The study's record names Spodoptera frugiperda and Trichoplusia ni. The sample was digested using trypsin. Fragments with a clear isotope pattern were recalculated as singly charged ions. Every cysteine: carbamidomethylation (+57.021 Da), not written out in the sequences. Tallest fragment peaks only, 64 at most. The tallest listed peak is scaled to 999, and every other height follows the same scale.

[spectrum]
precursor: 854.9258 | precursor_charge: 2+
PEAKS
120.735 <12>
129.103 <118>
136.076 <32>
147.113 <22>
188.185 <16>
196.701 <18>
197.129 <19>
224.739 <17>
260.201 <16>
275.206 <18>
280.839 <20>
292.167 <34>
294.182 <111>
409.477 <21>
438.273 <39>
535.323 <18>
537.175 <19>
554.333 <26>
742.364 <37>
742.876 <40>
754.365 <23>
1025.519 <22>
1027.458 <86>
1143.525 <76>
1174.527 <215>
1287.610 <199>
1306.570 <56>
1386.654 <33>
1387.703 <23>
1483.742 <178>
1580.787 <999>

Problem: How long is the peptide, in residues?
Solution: Its length is 15 residues.

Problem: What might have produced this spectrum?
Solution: GAPPVLFSEDEEYKK
Confidence: 99%
Competing matches: none

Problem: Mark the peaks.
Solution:
129.103 y1-H2O
136.076 imm. Y
147.113 y1
197.129 PV internal
275.206 y2
292.167 YK internal
294.182 PPV internal
438.273 y3
535.323 b6
554.333 PPVLF internal
742.364 y12 2+
1027.458 y8
1174.527 y9
1287.610 y10
1483.742 y12
1580.787 y13

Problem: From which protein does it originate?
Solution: acetyl-CoA C-acetyltransferase (LOC113498020, A0A7E5VZE2, Trichoplusia ni), residues 239 to 253.